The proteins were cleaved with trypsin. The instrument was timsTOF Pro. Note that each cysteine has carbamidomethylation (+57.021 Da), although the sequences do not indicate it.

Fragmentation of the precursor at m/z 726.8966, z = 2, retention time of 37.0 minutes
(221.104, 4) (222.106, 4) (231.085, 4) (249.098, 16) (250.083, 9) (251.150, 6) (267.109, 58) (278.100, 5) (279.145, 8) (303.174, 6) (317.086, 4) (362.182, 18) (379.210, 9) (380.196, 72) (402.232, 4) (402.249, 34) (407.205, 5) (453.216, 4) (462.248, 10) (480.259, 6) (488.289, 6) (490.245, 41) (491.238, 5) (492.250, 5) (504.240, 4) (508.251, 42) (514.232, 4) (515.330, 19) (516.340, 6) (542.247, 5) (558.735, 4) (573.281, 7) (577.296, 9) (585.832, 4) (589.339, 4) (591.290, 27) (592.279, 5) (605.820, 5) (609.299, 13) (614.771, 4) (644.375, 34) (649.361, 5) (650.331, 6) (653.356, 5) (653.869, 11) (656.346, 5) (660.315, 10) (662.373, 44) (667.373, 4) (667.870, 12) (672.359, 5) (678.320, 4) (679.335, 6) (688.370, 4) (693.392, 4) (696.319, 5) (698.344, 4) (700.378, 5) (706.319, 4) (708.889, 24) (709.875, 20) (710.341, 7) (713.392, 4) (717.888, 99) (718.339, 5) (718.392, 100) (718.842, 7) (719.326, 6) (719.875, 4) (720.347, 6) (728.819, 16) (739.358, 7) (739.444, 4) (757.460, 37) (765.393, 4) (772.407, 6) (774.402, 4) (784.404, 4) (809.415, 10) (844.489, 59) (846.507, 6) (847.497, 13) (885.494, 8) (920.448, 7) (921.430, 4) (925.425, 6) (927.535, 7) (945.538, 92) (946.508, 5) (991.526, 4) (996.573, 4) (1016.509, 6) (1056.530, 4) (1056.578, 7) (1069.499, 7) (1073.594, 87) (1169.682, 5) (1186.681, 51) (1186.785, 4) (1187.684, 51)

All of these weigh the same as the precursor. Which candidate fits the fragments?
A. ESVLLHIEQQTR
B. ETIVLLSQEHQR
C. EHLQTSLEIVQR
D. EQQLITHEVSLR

EHLQTSLEIVQR, labeled C.

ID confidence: very strong, 99%
Annotation: 303.174 = y2, 402.249 = y3, 515.330 = y4, 644.375 = y5, 757.460 = y6, 844.489 = y7, 945.538 = y8, 1073.594 = y9, 1186.681 = y10, 662.373 = y11 2+, 267.109 = b2, 380.196 = b3, 508.251 = b4, 609.299 = b5, 809.415 = b7, 739.444 = y6-H2O, 927.535 = y8-H2O, 1056.578 = y9-NH3, 249.098 = b2-H2O, 362.182 = b3-H2O, 490.245 = b4-H2O, 591.290 = b5-H2O, 592.279 = b5-NH3, 678.320 = b6-H2O, 920.448 = b8-H2O, 921.430 = b8-NH3, 480.259 = a4, 717.888 = precursor-H2O 2+, 251.150 = int HL, 379.210 = int HLQ, 718.392 = precursor-H2O 2+ M+1, 1187.684 = y10 M+1